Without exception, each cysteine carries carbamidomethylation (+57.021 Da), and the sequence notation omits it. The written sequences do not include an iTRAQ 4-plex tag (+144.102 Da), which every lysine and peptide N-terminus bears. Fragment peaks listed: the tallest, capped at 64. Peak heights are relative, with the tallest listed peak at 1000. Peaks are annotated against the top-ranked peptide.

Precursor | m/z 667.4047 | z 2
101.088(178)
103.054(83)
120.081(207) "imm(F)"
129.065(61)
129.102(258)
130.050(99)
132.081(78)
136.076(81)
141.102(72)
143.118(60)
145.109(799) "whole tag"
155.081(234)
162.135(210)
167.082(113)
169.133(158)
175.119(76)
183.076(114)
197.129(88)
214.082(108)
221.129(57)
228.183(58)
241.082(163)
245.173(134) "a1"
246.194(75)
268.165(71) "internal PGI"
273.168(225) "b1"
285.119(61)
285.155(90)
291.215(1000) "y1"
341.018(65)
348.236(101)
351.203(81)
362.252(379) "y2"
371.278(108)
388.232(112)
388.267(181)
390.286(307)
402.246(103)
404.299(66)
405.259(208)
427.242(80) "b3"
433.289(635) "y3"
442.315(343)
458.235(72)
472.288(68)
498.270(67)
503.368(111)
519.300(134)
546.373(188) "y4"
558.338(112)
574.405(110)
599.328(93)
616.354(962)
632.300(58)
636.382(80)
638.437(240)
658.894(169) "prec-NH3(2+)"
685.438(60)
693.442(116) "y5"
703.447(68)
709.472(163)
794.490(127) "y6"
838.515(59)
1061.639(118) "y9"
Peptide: QPGITFIAAK
Confidence: confident, 99%
Formula: C57[13C]6H104N14[15N]2O15
Error: -4.5 ppm
Explained intensity: 39%
Protein match: Cathepsin D (CTSD, P07339)
Species: Homo sapiens
Precursor neutral mass: 1332.795 Da
Residues whose order the peaks leave open: P2-G3

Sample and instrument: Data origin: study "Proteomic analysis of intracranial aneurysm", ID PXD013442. Sample source (organism): Homo sapiens. Pooled tissue disrupted in liquid nitrogen, lysed in 0.5% SDS/100 mM TEAB, BCA assay; serum pooled and depleted with MARS-14 column; iTRAQ labelling; LC-MS/MS on LTQ Orbitrap. Recorded for this sample: material: brain vessel tissue; groups in itraq mix: control and three intracranial aneurysm subgroups (pooled). Enzymatic digestion was performed using trypsin. Fragmentation was carried out by HCD, with LTQ Orbitrap as the instrument.